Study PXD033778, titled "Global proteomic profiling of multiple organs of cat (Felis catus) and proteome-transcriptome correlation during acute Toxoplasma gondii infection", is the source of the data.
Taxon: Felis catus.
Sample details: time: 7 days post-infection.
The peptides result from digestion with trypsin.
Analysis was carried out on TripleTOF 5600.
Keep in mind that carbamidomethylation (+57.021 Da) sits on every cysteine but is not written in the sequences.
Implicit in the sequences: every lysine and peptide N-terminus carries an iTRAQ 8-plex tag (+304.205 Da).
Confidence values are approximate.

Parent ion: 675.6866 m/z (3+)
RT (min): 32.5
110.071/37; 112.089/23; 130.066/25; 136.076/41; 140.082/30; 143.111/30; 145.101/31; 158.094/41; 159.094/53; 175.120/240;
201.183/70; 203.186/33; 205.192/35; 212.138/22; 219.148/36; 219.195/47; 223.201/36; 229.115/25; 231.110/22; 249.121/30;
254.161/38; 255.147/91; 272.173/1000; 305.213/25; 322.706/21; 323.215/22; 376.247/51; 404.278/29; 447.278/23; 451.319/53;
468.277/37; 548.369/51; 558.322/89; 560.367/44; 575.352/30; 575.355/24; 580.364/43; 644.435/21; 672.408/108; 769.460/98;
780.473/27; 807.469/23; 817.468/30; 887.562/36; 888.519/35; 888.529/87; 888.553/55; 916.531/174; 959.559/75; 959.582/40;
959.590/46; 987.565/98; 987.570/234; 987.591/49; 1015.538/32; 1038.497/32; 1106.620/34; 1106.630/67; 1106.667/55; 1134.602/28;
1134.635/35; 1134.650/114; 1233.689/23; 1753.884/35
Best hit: RGGPPFAFVEFEDPR (99%)
PTMs: only the fixed ones
Explained intensity: 56%
From protein: RRM domain-containing protein (SRSF1, A0ABI7ZQ09)
Position in protein: 51-65
Measured neutral mass: 2024.038 Da
Residues the ladder does not order: R1-G3, E10-D13
Marked peaks: 175.120 -> y1 | 272.173 -> y2 | 1038.497 -> y8 | 575.355 -> b3 | 672.408 -> b4 | 769.460 -> b5 | 916.531 -> b6 | 987.570 -> b7 | 1134.635 -> b8 | 1233.689 -> b9 | 1753.884 -> b13 | 158.094 -> y1-NH3 | 254.161 -> y2-H2O | 255.147 -> y2-NH3 | 558.322 -> b3-NH3 | 888.529 -> a6 | 305.213 -> cleaved tag